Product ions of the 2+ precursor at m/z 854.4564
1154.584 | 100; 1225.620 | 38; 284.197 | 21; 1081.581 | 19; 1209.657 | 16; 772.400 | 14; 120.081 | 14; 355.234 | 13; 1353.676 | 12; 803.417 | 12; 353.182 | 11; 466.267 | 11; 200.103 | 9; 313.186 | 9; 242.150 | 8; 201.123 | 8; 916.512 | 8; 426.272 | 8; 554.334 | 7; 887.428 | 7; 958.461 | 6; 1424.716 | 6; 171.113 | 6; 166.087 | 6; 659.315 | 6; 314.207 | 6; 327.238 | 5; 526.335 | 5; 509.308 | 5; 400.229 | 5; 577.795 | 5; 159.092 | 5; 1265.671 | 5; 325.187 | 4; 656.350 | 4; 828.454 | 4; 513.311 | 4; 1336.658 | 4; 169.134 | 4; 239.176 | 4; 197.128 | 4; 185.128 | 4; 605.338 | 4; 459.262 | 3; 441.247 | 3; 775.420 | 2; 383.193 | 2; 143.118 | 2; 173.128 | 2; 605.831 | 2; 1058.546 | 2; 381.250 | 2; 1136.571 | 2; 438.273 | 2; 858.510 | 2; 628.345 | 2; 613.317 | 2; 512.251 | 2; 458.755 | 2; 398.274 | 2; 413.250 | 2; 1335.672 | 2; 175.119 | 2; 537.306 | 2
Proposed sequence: GLLAQAPVADIFSSYR
ID confidence: 99%
Modified residues: none; Chemical formula: C78H122N20O23; Theoretical neutral mass: 1706.8992 Da; Precursor mass error: -0.5 ppm; Share of listed intensity explained: 67%; Organism: Homo sapiens; Measured neutral mass: 1706.898 Da; Order taken from the database: G1-L2, P7-V8, S13-Y15
Annotated peaks: 175.119 y1, 512.251 y4, 659.315 y5, 772.400 y6, 887.428 y7, 958.461 y8, 1154.584 y10, 577.795 y10++, 1225.620 y11, 613.317 y11++, 1353.676 y12, 1424.716 y13, 171.113 b2, 284.197 b3, 355.234 b4, 554.334 b6, 1136.571 y10-H2O, 1335.672 y12-H2O, 1336.658 y12-NH3, 466.267 b5-NH3, 537.306 b6-NH3, 143.118 a2, 327.238 a4, 526.335 a6, 169.134 internal PV-CO, 185.128 internal LA, 197.128 internal PV, 200.103 internal AQ, 313.186 internal LAQ, 383.193 internal PVAD, 426.272 internal LLAQ, 120.081 immonium F

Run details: The sample comes from Homo sapiens. Recorded for this sample: material: peripheral blood mononuclear cell nuclear extract; treatment: none (nuclear proteome); extract: nuclear extract, FASP digest; method: label-free, SAX fractionation; fraction: SAX pH 8. Peptides were fragmented with HCD.